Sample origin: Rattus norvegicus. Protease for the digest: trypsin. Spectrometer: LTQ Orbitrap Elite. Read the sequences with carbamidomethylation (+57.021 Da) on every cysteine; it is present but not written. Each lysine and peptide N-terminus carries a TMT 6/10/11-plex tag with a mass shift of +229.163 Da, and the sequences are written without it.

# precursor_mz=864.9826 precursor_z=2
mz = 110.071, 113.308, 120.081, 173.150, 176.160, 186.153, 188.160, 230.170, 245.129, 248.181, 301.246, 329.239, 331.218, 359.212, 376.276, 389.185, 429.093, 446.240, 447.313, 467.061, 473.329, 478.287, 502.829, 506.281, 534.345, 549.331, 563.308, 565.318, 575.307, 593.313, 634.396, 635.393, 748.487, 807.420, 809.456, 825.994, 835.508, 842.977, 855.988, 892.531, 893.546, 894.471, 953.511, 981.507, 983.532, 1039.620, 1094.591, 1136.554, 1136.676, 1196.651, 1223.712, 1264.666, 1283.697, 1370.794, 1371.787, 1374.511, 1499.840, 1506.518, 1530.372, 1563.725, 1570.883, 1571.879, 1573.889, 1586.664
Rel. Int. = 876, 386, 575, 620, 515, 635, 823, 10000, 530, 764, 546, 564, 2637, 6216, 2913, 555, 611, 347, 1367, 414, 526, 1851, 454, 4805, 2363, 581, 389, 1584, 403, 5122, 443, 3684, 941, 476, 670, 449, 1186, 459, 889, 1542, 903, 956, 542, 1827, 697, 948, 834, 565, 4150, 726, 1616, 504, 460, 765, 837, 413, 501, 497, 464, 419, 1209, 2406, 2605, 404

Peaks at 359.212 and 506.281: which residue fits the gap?
The residue matching the gap of 147.069 is phenylalanine (F), residue mass 147.068.

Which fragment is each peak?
[(376.276, "y1 +K"), (447.313, "y2 +A"), (534.345, "y3 +S"), (635.393, "y4 +T"), (835.508, "y6 +SI"), (892.531, "y7 +G"), (359.212, "b1 +E"), (506.281, "b2 +F"), (593.313, "b3 +S"), (575.307, "b3-H2O"), (331.218, "a1"), (478.287, "a2"), (565.318, "a3"), (245.129, "PF internal"), (389.185, "SPFG internal"), (120.081, "imm(F)"), (230.170, "intact tag")]

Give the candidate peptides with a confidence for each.
EFSPFGSITSAK
Posterior probability: 99%

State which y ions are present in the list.
y1, y2, y3, y4, y6 and y7.

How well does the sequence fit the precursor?
By calculation the m/z is 864.9823, which means an error of +0.4 ppm.